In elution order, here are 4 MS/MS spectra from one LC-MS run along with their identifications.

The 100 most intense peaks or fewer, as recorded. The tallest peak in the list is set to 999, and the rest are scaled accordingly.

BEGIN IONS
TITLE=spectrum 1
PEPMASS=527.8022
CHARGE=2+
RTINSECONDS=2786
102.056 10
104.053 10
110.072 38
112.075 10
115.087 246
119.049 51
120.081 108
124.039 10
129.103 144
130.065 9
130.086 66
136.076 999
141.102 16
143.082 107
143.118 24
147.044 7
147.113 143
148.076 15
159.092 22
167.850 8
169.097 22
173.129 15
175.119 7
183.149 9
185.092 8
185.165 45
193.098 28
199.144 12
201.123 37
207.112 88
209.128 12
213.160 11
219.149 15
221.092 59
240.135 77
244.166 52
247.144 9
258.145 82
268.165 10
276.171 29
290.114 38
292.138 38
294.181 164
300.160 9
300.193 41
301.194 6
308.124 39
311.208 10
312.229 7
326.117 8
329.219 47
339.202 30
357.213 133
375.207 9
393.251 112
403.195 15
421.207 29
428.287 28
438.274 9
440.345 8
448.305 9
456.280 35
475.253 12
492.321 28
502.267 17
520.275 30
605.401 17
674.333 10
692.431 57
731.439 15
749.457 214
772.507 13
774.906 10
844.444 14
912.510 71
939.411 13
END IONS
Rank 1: AAYGSLVVFK
Estimated probability: 99%
Could also be: n/a
Formula: C51H79N11O13
Theoretical neutral mass: 1053.5859 Da
Error: +3.8 ppm
Matched intensity: 80%
Protein: Peptidase M16 domain-containing protein (TPE_0594, S5ZSN0)
Identified fragments:
115.087  a2
120.081  imm(F)
129.103  y1-H2O
130.086  y1-NH3
136.076  imm(Y)
143.082  b2
147.113  y1
173.129  internal SL-CO
185.165  internal LV-CO
193.098  internal YG-CO
199.144  internal VV
201.123  internal SL
213.160  internal LV
219.149  internal VF-CO
221.092  internal YG
240.135  internal GSL-H2O
247.144  internal VF
258.145  internal GSL
276.171  y2-H2O
290.114  internal YGS-H2O
294.181  y2
300.193  internal SLV
301.194  internal SLV+i
308.124  internal YGS
312.229  internal LVV
357.213  internal GSLV
393.251  y3
421.207  internal YGSL
492.321  y4
605.401  y5
692.431  y6
731.439  y7-H2O
749.457  y7
912.510  y8

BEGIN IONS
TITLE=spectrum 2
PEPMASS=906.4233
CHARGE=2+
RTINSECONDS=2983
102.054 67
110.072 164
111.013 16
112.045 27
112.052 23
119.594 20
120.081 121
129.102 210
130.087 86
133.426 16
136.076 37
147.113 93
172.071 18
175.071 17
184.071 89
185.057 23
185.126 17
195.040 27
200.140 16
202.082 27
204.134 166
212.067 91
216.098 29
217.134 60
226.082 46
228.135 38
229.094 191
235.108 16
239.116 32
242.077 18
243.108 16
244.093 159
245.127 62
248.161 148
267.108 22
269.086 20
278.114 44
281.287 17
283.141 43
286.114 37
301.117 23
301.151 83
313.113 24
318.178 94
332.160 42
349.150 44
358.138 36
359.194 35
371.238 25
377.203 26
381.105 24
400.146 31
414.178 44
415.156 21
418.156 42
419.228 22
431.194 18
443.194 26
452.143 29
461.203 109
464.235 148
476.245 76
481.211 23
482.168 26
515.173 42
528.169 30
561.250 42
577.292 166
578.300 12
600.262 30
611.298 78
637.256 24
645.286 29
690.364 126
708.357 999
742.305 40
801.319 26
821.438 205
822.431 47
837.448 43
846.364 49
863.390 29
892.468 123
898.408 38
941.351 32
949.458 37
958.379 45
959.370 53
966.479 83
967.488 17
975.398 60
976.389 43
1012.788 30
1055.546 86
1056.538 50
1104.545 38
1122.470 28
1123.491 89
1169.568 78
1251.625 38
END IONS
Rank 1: NNGEFFHEFITGTNGK
Estimated probability: 99%
Could also be: n/a
Formula: C81H114N22O26
Theoretical neutral mass: 1810.8275 Da
Error: +2.5 ppm
Matched intensity: 36%
Protein: Glycine dehydrogenase subunit 1 (gcvP1, S5ZVJ8)
Identified fragments:
102.054  imm(E)
110.072  imm(H)
120.081  imm(F)
129.102  y1-H2O
130.087  y1-NH3
147.113  y1
204.134  y2
212.067  b2-NH3
229.094  b2
269.086  b3-NH3
286.114  b3
301.151  y3-NH3
318.178  y3
414.178  internal FHE
415.156  b4
419.228  y4
476.245  y5
481.211  internal GEFF
561.250  internal EFFH
577.292  y6
578.300  y6+i
690.364  y7
837.448  y8
846.364  b7
949.458  y9-NH3
958.379  b8-NH3
966.479  y9
967.488  y9+i
975.398  b8
1122.470  b9

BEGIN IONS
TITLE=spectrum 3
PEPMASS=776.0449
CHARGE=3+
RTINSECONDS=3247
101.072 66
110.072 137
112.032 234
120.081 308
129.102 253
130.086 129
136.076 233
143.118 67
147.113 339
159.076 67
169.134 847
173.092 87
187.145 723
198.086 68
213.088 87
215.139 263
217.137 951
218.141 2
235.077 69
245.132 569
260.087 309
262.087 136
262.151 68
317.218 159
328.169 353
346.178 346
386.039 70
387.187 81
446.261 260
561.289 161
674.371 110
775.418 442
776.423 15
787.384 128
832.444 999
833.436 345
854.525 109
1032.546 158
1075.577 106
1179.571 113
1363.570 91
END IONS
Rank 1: IMTIETADSANM[Oxidation]SIGTIDEGLK
Estimated probability: 90%
Could also be: n/a
Formula: C96H164N24O38S2
Theoretical neutral mass: 2325.1080 Da
Error: +2.1 ppm
Matched intensity: 63%
Protein: Flagellin (TPE_2205, S6A8Z3)
Identified fragments:
129.102  y1-H2O
130.086  y1-NH3
147.113  y1
159.076  internal SA
173.092  internal TA
187.145  internal TI-CO
215.139  internal TI
217.137  a2
218.141  a2+i
235.077  internal M[Oxidation]S
245.132  b2
262.087  internal NM[Oxidation]
317.218  y3
328.169  b3-H2O
346.178  b3
387.187  internal GTID
446.261  y4
561.289  y5
674.371  y6
832.444  y8
1032.546  y10
1363.570  b13-H2O

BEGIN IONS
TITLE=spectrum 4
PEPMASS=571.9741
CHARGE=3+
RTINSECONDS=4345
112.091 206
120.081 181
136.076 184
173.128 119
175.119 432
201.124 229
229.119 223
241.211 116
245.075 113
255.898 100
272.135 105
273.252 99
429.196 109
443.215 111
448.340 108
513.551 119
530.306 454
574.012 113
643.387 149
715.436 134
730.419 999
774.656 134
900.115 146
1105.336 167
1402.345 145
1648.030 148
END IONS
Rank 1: IDVDIDEAISLLQNR
Estimated probability: 90%
Could also be: n/a
Formula: C73H124N20O27
Theoretical neutral mass: 1712.8945 Da
Error: +3.5 ppm
Matched intensity: 57%
Protein: Tex protein (TPE_1888, S5ZP07)
Identified fragments:
175.119  y1
201.124  a2
229.119  b2
245.075  internal DE
272.135  y2-NH3
429.196  internal IDEA
443.215  b4
530.306  y4
643.387  y5
730.419  y6

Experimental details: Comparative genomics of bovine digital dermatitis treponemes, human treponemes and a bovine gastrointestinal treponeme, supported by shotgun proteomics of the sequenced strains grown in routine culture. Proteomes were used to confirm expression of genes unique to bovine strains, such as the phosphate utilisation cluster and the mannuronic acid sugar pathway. Sample details: organism: Treponema pedis; material: cell pellet. Cleaved with trypsin. Measurements were performed with Q Exactive as the instrument.